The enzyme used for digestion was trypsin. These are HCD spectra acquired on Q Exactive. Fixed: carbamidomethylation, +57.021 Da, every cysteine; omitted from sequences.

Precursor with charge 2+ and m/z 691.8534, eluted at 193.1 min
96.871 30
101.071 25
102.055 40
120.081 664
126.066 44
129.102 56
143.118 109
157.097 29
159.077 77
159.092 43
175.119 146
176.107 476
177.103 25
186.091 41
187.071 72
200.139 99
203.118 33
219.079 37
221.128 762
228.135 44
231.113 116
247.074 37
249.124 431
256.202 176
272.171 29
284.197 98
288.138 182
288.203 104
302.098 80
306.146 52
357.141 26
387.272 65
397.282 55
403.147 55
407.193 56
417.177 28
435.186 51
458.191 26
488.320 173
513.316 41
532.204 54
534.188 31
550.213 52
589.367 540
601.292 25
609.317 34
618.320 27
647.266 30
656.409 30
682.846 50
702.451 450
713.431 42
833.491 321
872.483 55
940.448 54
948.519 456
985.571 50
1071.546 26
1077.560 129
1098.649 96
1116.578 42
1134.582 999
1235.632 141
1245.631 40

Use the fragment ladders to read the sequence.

The precursor ion at m/z 691.8534 carries charge 2+, so its neutral mass is 1381.692 Da.

y fragments, read from the C-terminus, starting with one water and one proton (19.018):
y1 175.119: +156.101 = R
y2 288.203: +113.084 = L/I
y3 387.272: +99.069 = V
y4 488.320: +101.048 = T
y5 589.367: +101.047 = T
y6 702.451: +113.084 = L/I
y7 833.491: +131.040 = M
y8 948.519: +115.028 = D
y9 1077.560: +129.041 = E
y10 1134.582: +57.022 = G
y11 1235.632: +101.050 = T
Last y ion to whole peptide (MH+): 147.07 = F

b ladder from the N-terminus, baseline proton = 1.007:
b2 249.124: +248.117 = maybe F + T; order not shown
b3 306.146: +57.022 = G
b4 435.186: +129.040 = E
b5 550.213: +115.027 = D

Sequence matched: FTGEDMLTTVLR (theoretical mass 1381.691 Da). These steps cannot tell L from I.

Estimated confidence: very strong, 99%
Interpreted peaks: 102.055 imm E | 120.081 imm F | 159.077 internal-TG | 175.119 y1 | 187.071 internal-GE | 219.079 internal-DM-CO | 221.128 a2 | 231.113 b2-H2O | 247.074 internal-DM | 249.124 b2 | 288.138 b3-H2O | 288.203 y2 | 302.098 internal-GED | 306.146 b3 | 387.272 y3 | 403.147 internal-TGED | 407.193 a4 | 417.177 b4-H2O | 435.186 b4 | 488.320 y4 | 532.204 b5-H2O | 550.213 b5 | 589.367 y5 | 609.317 y11-H2O²⁺ | 618.320 y11²⁺ | 682.846 parent-H2O²⁺ | 702.451 y6 | 833.491 y7 | 948.519 y8 | 1077.560 y9 | 1116.578 y10-H2O | 1134.582 y10 | 1235.632 y11